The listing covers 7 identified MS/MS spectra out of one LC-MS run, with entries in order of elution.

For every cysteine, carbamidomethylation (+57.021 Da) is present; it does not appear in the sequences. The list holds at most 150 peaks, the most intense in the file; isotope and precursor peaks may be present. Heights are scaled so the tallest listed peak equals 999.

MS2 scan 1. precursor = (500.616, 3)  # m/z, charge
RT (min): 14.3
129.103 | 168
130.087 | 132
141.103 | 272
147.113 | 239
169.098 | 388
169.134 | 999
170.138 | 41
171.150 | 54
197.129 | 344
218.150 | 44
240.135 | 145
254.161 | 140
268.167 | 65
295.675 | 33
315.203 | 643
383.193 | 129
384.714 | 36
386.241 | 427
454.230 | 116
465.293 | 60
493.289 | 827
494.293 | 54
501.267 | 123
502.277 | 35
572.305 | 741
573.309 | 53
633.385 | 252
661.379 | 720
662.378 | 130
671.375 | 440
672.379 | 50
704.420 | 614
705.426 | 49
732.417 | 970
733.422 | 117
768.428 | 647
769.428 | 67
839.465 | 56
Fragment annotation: 169.134 = internal PV-CO; 732.417 = b8; 493.289 = b5; 572.305 = y6; 661.379 = b7; 768.428 = y8; 315.203 = y3; 704.420 = a8; 671.375 = y7; 386.241 = y4; 169.098 = internal PA; 197.129 = internal PV; 141.103 = internal PA-CO; 633.385 = a7; 147.113 = y1; 129.103 = y1-H2O; 240.135 = internal PAA; 254.161 = b2; 130.087 = y1-NH3; 662.378 = b7+i; 383.193 = internal PVAD; 733.422 = b8+i; 454.230 = internal PVADA; 769.428 = y8+i; 268.167 = internal APV; 465.293 = a5; 839.465 = y9; 494.293 = b5+i; 573.309 = y6+i; 672.379 = y7+i; 705.426 = a8+i; 218.150 = y2; 170.138 = internal PV-CO+i; 384.714 = y8^2; 295.675 = b6^2
Suggested sequence: PRPAAPAAPVADAPAK (probable)
Cleavages seen: 11 of 15

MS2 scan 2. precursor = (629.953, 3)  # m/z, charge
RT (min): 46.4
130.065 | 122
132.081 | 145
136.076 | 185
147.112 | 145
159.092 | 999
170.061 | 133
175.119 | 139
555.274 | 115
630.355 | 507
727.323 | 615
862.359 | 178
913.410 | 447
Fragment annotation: 159.092 = immonium W; 727.323 = y7; 913.410 = y8; 136.076 = immonium Y; 862.359 = b8; 147.112 = y1; 555.274 = y5
Suggested sequence: AM(+15.99)KEDGVDIWGDGSTYK (probable)
Cleavages seen: 5 of 16

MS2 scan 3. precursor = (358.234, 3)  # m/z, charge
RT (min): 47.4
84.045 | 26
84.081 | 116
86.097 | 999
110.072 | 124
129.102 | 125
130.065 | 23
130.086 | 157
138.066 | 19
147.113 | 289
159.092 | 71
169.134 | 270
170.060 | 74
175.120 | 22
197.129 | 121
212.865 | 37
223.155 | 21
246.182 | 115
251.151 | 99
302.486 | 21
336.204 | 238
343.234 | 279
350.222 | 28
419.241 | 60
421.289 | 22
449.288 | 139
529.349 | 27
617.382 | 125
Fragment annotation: 86.097 = immonium L/I; 147.113 = y1; 343.234 = y3; 169.134 = internal PV-CO; 336.204 = b3; 130.086 = y1-NH3; 449.288 = b4; 129.102 = y1-H2O; 617.382 = b6; 110.072 = immonium H; 197.129 = internal PV; 84.081 = immonium K-NH3; 246.182 = y2; 251.151 = internal HL; 419.241 = internal HLPA; 350.222 = internal VHL; 223.155 = internal HL-CO
Suggested sequence: VVHLPAIPVK (confident)
Cleavages seen: 6 of 9

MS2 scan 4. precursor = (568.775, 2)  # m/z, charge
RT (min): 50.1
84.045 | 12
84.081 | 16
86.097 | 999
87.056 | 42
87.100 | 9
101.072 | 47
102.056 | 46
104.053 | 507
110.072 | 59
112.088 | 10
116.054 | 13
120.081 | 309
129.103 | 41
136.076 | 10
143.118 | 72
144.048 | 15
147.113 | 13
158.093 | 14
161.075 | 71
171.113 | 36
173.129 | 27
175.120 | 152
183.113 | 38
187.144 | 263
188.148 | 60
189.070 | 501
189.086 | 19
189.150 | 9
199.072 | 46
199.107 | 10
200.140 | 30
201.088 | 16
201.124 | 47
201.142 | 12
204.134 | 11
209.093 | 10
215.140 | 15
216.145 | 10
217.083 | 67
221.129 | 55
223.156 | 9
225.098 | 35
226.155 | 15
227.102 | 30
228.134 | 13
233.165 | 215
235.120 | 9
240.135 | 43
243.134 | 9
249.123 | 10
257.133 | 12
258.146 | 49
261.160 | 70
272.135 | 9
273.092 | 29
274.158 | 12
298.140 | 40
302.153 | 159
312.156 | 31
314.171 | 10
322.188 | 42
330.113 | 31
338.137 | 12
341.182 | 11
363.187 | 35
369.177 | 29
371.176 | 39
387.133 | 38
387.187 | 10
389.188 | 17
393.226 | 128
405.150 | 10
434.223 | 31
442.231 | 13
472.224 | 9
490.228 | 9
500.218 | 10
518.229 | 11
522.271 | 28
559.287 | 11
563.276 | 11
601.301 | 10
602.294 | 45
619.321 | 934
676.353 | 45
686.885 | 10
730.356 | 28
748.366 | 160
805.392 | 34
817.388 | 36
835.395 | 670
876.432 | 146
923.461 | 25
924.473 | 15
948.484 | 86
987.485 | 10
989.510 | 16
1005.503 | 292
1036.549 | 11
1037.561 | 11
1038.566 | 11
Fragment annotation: 86.097 = immonium L/I; 619.321 = y5; 835.395 = y7; 104.053 = immonium M; 189.070 = b2; 120.081 = immonium F; 1005.503 = y9; 748.366 = y6; 302.153 = b3; 175.120 = y1; 393.226 = y3; 948.484 = y8; 143.118 = internal GL-CO; 161.075 = a2; 217.083 = internal SE; 258.146 = internal GLS; 201.124 = internal LS; 102.056 = immonium E; 199.072 = internal SE-H2O; 602.294 = y5-NH3; 240.135 = internal GLS-H2O; 322.188 = y2; 298.140 = internal PEA; 371.176 = b4-H2O; 183.113 = internal LS-H2O; 817.388 = y7-H2O; 171.113 = internal GL; 227.102 = internal EP; 522.271 = y4; 730.356 = y6-H2O; 173.129 = internal LS-CO; 189.086 = internal SE-CO; 389.188 = b4; 201.088 = internal EA; 158.093 = y1-NH3; 84.045 = immonium E-H2O; 274.158 = a3; 518.229 = b5; 987.485 = y9-H2O; 112.088 = immonium R-NH3; 500.218 = b5-H2O; 209.093 = internal EP-H2O; 387.187 = internal GLSE; 199.107 = internal EP-CO; 87.100 = immonium L/I+i
Suggested sequence: MGLSEPEAFR (confident)
Cleavages seen: 9 of 9
Probably co-isolated: FLAELEASEK [z=2] - 147.113 = y1; 261.160 = b2; 363.187 = y3; 434.223 = y4; 676.353 = y6; 805.392 = y7; 876.432 = y8

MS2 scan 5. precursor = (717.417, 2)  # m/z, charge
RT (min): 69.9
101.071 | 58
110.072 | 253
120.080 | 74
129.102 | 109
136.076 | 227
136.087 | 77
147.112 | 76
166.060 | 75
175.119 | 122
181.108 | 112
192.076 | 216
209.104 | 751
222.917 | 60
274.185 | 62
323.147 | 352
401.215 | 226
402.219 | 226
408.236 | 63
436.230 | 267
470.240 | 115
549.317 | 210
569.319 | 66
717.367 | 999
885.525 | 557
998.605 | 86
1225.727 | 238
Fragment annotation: 209.104 = b2; 885.525 = y8; 323.147 = b3; 436.230 = b4; 110.072 = immonium H; 1225.727 = y11; 549.317 = b5; 470.240 = internal PMLQ; 181.108 = a2; 129.102 = y1-H2O; 998.605 = y9; 147.112 = y1; 408.236 = a4; 101.071 = immonium Q
Suggested sequence: AHNLLPMLQVAVK (probable)
Cleavages seen: 5 of 12

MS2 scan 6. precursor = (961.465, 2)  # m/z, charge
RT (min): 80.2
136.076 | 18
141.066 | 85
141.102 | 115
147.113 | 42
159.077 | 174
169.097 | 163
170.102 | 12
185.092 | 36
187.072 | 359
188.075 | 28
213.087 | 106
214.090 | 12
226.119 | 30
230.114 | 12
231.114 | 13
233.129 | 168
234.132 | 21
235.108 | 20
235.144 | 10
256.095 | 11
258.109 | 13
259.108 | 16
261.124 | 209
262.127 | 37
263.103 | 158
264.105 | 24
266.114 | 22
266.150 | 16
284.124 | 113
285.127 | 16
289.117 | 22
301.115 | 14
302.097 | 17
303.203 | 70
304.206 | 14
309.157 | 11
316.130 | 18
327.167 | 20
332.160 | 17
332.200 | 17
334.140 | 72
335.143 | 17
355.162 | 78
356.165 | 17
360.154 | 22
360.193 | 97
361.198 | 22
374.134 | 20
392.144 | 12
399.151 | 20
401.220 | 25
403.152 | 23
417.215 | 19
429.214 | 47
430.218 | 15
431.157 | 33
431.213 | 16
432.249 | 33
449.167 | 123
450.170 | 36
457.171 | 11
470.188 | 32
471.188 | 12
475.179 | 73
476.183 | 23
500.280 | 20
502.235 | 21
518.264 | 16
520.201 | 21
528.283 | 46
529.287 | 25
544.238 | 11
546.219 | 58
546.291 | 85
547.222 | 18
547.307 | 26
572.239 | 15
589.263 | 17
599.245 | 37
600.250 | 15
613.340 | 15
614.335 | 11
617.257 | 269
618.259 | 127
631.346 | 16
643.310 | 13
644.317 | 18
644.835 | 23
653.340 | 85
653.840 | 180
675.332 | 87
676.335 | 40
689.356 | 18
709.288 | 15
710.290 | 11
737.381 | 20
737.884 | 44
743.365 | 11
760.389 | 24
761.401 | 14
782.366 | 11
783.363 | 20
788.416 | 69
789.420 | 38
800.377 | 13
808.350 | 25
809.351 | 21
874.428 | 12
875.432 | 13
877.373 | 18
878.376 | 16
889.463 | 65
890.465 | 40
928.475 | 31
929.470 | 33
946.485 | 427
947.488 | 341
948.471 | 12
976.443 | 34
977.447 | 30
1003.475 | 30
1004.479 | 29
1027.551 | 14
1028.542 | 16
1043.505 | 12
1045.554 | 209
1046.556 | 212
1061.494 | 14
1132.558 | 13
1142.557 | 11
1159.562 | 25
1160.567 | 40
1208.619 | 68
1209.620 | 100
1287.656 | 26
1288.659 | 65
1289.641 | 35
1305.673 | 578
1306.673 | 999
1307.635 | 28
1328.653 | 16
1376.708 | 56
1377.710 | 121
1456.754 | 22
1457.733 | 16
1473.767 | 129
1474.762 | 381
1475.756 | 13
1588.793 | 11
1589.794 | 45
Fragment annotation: 1305.673 = y12; 946.485 = y9; 187.072 = b2; 947.488 = y9+i; 617.257 = b6; 1046.556 = y10+i; 261.124 = internal PY; 1045.554 = y10; 159.077 = a2; 233.129 = internal PY-CO; 169.097 = internal PA; 263.103 = internal FD; 1473.767 = y14; 618.259 = b6+i; 449.167 = b4; 141.102 = internal PA-CO; 284.124 = internal DPA; 213.087 = internal DP; 1209.620 = y11+i; 360.193 = internal PYV; 675.332 = y6; 653.340 = y12^2; 546.291 = y5; 334.140 = b3; 303.203 = y3; 788.416 = y7; 1208.619 = y11; 889.463 = y8; 546.219 = b5; 1376.708 = y13; 429.214 = internal PAPY; 528.283 = y5-H2O; 147.113 = y1; 676.335 = y6+i; 890.465 = y8+i; 789.420 = y7+i; 599.245 = b6-H2O; 262.127 = internal PY+i; 450.170 = b4+i; 185.092 = internal DP-CO; 976.443 = b9; 432.249 = y4; 431.157 = b4-H2O; 928.475 = y9-H2O; 977.447 = b9+i; 188.075 = b2+i; 1287.656 = y12-H2O; 529.287 = y5-H2O+i; 264.105 = internal FD+i; 361.198 = internal PYV+i; 360.154 = internal FDP; 234.132 = internal PY-CO+i; 374.134 = internal EFD-H2O; 235.108 = internal FD-CO; 737.381 = y14^2; 417.215 = internal PYVG; 316.130 = b3-H2O; 136.076 = immonium Y; 547.222 = b5+i; 877.373 = b8; 332.160 = internal APY; 335.143 = b3+i; 589.263 = a6; 631.346 = internal PYVGTL; 285.127 = internal DPA+i; 878.376 = b8+i; 266.150 = internal PAP; 518.264 = internal PYVGT; 600.250 = b6-H2O+i; 430.218 = internal PAPY+i; 301.115 = internal NEG; 1027.551 = y10-H2O; 304.206 = y3+i; 392.144 = internal EFD; 214.090 = internal DP+i; 170.102 = internal PA+i; 1588.793 = y15
Suggested sequence: GEFDPAPYVGTLENEGVK (confident)
Cleavages seen: 15 of 17

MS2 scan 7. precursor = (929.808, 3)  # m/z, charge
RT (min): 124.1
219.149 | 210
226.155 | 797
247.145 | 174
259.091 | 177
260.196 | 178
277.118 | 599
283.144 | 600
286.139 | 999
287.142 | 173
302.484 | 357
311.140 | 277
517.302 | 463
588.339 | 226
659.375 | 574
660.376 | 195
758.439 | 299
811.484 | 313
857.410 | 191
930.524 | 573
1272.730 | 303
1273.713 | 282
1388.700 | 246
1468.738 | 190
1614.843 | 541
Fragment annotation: 286.139 = b3; 659.375 = y7; 517.302 = y5; 758.439 = y8; 1388.700 = y13; 588.339 = y6; 660.376 = y7+i; 260.196 = y2; 287.142 = b3+i
Suggested sequence: ADVFEELGLEAPKTWDDIVAAGEAIK (probable)
Cleavages seen: 7 of 25

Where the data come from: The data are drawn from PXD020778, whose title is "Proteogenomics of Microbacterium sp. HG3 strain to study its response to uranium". Sample from Microbacterium sp. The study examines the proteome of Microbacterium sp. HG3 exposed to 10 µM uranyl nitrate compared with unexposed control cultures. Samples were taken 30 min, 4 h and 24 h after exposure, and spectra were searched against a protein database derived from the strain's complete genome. Recorded for this sample: strain: HG3. Protease: trypsin. Spectra were acquired on Q Exactive HF.